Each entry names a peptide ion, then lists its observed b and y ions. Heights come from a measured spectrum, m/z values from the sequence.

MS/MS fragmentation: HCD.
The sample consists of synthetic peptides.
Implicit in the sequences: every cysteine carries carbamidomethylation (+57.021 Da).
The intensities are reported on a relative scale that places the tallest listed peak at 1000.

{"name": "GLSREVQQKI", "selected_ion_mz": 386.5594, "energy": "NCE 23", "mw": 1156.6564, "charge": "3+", "MZ": [132.10, 171.11, 260.20, 388.26, 450.77, 494.28, 516.31, 543.29, 642.36], "rel_int": [20, 80, 30, 20, 20, 1000, 30, 30, 20], "label": ["y1+", "b2+", "y2+", "y3+", "y7++", "y8++", "y4+", "b5+", "b6+"]}

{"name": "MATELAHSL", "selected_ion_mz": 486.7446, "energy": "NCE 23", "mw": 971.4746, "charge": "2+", "MZ": [132.10, 203.08, 219.13, 304.13, 356.19, 385.71, 421.20, 427.23, 433.18, 540.31, 546.26, 617.30, 669.36, 754.36, 770.40, 841.44], "rel_int": [10, 510, 60, 100, 120, 200, 30, 170, 40, 260, 30, 10, 230, 30, 1000, 440], "label": ["y1+", "b2+", "y2+", "b3+", "y3+", "y7++", "b8++", "y4+", "b4+", "y5+", "b5+", "b6+", "y6+", "b7+", "y7+", "y8+"]}

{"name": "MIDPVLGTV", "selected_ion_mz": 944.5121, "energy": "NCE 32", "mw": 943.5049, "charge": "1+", "MZ": [219.13, 245.13, 276.16, 360.16, 389.24, 457.21, 556.28, 585.36, 669.36, 700.39, 726.39, 827.43], "rel_int": [120, 240, 40, 1000, 180, 690, 1000, 850, 470, 50, 220, 120], "label": ["y2+", "b2+", "y3+", "b3+", "y4+", "b4+", "b5+", "y6+", "b6+", "y7+", "b7+", "b8+"]}

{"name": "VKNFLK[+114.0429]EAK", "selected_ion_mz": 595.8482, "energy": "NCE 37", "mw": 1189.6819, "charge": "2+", "MZ": [147.11, 218.15, 228.17, 342.21, 347.19, 489.28, 546.31, 589.33, 602.37, 702.41, 844.50, 849.48, 963.53, 1044.58, 1091.62], "rel_int": [220, 270, 240, 150, 160, 50, 270, 590, 30, 410, 20, 530, 1000, 20, 70], "label": ["y1+", "y2+", "b2+", "b3+", "y3+", "b4+", "y8++", "y4+", "b5+", "y5+", "b6+", "y6+", "y7+", "b8+", "y8+"]}

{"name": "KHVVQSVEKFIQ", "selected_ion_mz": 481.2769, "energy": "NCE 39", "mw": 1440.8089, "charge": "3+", "MZ": [147.08, 260.16, 266.16, 365.23, 407.23, 464.30, 518.30, 535.32, 591.84, 664.37, 679.39, 763.43, 778.46, 850.47, 907.50], "rel_int": [1000, 132, 110, 154, 33, 55, 66, 44, 11, 77, 55, 11, 22, 33, 33], "label": ["y1+", "y2+", "b2+", "b3+", "y3+", "b4+", "b9++", "y4+", "b10++", "y5+", "b6+", "y6+", "b7+", "y7+", "b8+"]}

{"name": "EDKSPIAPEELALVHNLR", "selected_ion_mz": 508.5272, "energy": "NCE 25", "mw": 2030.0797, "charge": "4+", "MZ": [270.16, 279.13, 319.69, 335.67, 371.19, 402.25, 411.75, 430.91, 454.59, 460.20, 468.29, 532.81, 557.26, 597.34, 638.37, 645.86, 670.34, 681.38, 741.38, 751.46, 822.49, 935.58, 1064.62], "rel_int": [20, 10, 10, 10, 30, 20, 20, 1000, 120, 10, 20, 70, 40, 100, 40, 710, 70, 130, 120, 30, 30, 10, 10], "label": ["y4++", "b5++", "y5++", "b6++", "b7++", "y3+", "y7++", "y11+++", "y12+++", "b4+", "y8++", "y9++", "b5+", "y10++", "y5+", "y11++", "b6+", "y12++", "b7+", "y6+", "y7+", "y8+", "y9+"]}

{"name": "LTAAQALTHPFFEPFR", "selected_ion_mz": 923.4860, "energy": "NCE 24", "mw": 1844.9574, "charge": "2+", "MZ": [175.12, 357.21, 419.24, 485.27, 548.28, 556.31, 669.39, 681.35, 695.35, 745.38, 770.44, 780.90, 816.42, 866.94, 907.50, 939.47, 1076.53, 1151.62, 1177.58, 1290.66, 1361.70, 1427.73, 1489.76], "rel_int": [50, 70, 300, 90, 80, 160, 100, 40, 60, 90, 90, 130, 230, 80, 420, 1000, 390, 30, 370, 170, 150, 100, 20], "label": ["y1+", "b4+", "y3+", "b5+", "y4+", "b6+", "b7+", "y11++", "y5+", "y12++", "b8+", "y13++", "y14++", "y15++", "b9+", "y7+", "y8+", "b11+", "y9+", "y10+", "y11+", "b13+", "y12+"]}

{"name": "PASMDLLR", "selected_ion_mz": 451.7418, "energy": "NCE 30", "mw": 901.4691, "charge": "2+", "MZ": [169.10, 175.12, 256.13, 288.20, 401.29, 502.20, 516.31, 615.28, 647.35, 734.39, 805.42], "rel_int": [320, 110, 90, 20, 180, 30, 130, 10, 130, 1000, 820], "label": ["b2+", "y1+", "b3+", "y2+", "y3+", "b5+", "y4+", "b6+", "y5+", "y6+", "y7+"]}

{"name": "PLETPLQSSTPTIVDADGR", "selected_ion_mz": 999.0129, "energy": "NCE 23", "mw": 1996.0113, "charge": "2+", "MZ": [175.12, 211.14, 232.14, 340.19, 347.17, 418.20, 441.23, 533.23, 538.29, 632.30, 651.37, 745.38, 778.90, 779.43, 829.42, 866.46, 893.94, 943.48, 953.49, 1044.53, 1054.54, 1131.56, 1218.60, 1346.65, 1365.73, 1464.79, 1556.79, 1579.82, 1657.84], "rel_int": [30, 182, 439, 288, 121, 288, 1000, 288, 30, 333, 167, 30, 576, 636, 424, 212, 182, 894, 151, 273, 409, 258, 591, 151, 106, 76, 485, 76, 106], "label": ["y1+", "b2+", "y2+", "b3+", "y3+", "y4+", "b4+", "y5+", "b5+", "y6+", "b6+", "y7+", "y15++", "b7+", "y16++", "b8+", "y17++", "y9+", "b9+", "y10+", "b10+", "y11+", "y12+", "y13+", "b13+", "b14+", "y15+", "b15+", "y16+"]}

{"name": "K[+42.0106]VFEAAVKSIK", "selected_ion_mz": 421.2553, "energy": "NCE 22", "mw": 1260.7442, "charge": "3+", "MZ": [147.11, 238.17, 270.18, 287.70, 323.22, 347.23, 358.74, 417.25, 423.26, 475.32, 496.79, 501.78, 546.33, 574.39, 617.33, 645.43, 688.37, 716.47, 787.43, 845.51, 1002.56], "rel_int": [50, 10, 140, 30, 30, 30, 130, 30, 50, 70, 1000, 40, 210, 70, 50, 50, 50, 100, 10, 30, 10], "label": ["y1+", "y4++", "b2+", "y5++", "y6++", "y3+", "y7++", "b3+", "y8++", "y4+", "y9++", "b9++", "y10++", "y5+", "b5+", "y6+", "b6+", "y7+", "b7+", "y8+", "b9+"]}

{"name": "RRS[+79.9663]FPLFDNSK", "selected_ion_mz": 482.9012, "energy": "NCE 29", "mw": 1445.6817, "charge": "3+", "MZ": [147.11, 157.11, 234.14, 240.61, 313.21, 314.14, 348.19, 362.67, 410.71, 419.21, 463.21, 492.74, 550.26, 607.28, 610.28, 627.28, 650.80, 723.37, 820.42, 837.41, 967.49], "rel_int": [620, 150, 430, 910, 90, 350, 400, 80, 270, 470, 290, 160, 1000, 420, 760, 300, 220, 400, 820, 120, 170], "label": ["y1+", "b2++", "y2+", "b3++", "b2+", "b4++", "y3+", "b5++", "y7++", "b6++", "y4+", "b7++", "b8++", "b9++", "y5+", "b4+", "b10++", "y6+", "y7+", "b6+", "y8+"]}